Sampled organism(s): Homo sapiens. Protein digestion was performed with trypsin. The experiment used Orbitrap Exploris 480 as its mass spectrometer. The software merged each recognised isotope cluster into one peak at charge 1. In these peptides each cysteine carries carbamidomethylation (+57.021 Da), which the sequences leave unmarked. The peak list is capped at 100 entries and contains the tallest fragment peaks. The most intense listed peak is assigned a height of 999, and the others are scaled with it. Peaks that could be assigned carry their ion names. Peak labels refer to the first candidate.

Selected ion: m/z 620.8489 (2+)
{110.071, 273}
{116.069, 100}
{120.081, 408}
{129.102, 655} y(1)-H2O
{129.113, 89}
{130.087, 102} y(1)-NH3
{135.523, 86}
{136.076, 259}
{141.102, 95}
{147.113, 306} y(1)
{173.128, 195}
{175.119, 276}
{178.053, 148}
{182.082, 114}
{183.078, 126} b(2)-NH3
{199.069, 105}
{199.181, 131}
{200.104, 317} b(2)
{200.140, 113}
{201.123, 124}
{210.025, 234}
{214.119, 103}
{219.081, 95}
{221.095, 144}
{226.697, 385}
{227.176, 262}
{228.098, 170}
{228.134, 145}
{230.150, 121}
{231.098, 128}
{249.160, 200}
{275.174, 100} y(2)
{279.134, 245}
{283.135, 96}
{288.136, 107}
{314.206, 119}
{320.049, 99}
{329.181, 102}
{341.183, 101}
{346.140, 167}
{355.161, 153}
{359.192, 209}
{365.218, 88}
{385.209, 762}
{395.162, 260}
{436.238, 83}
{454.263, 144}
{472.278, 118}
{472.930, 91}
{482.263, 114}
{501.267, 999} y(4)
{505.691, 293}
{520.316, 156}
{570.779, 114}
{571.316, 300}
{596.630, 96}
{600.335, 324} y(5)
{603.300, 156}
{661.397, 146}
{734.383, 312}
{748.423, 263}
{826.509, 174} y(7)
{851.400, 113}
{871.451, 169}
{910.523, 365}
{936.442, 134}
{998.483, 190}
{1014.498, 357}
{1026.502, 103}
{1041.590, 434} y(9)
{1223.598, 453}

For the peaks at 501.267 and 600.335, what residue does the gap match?
The distance between the peaks is 99.068, which fits the residue mass of valine (V), 99.068.

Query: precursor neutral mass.
In daltons, 1239.683, from (m/z − 1.00728) × 2.

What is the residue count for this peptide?
Peptide length = 11 residues.

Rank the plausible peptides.
AQSQLLVPEQK [0.99]

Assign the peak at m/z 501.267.
mz=501.267; ion=y(4); description=the last 4 residues (PEQK), charge 1+

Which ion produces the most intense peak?
Ion y(4) is the peak at m/z 501.267: the last 4 residues (PEQK), charge 1+.

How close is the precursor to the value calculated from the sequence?
Calculated m/z 620.8484 implies an error of +0.8 ppm.